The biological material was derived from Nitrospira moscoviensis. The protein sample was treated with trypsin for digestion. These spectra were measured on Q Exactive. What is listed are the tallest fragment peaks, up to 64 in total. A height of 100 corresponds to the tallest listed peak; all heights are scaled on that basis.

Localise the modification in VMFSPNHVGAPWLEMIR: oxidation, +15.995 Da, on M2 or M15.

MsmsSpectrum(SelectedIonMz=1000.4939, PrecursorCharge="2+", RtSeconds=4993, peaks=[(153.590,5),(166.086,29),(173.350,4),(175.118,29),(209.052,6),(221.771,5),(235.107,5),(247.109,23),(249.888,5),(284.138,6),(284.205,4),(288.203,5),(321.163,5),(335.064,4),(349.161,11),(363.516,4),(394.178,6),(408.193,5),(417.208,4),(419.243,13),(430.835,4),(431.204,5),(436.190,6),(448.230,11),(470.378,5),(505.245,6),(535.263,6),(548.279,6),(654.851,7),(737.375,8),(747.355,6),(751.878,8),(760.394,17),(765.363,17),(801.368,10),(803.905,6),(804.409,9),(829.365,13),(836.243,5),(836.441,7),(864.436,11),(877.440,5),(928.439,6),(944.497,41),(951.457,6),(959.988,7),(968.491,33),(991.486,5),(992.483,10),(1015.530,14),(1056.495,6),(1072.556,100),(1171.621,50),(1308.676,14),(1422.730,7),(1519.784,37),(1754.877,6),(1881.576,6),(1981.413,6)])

The signal assigned to y7 at 944.497, y9 at 1072.556 and y10 at 1171.621 is compatible with M2 and not with M15. The modified site is M2, giving VM[+15.9949]FSPNHVGAPWLEMIR.

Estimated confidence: 0.99
Peaks accounted for: {"y1": 175.118, "int. FS": 235.107, "b2": 247.109, "int. PW": 284.138, "y2": 288.203, "int. PNH": 349.161, "b3": 394.178, "y3": 419.243, "int. SPNH": 436.190, "int. PNHV": 448.230, "y4": 548.279, "y11++": 654.851, "y13-NH3++": 751.878, "y13++": 760.394, "b7-CH4SO": 765.363, "a7": 801.368, "y14++": 803.905, "y14++ iso1": 804.409, "b7": 829.365, "b8-CH4SO": 864.436, "y15++": 877.440, "b8": 928.439, "y7": 944.497, "p-CH4SO++": 968.491, "p-H2O++": 991.486, "y8": 1015.530, "b10": 1056.495, "y9": 1072.556, "y10": 1171.621, "y11": 1308.676, "y12": 1422.730, "y13": 1519.784}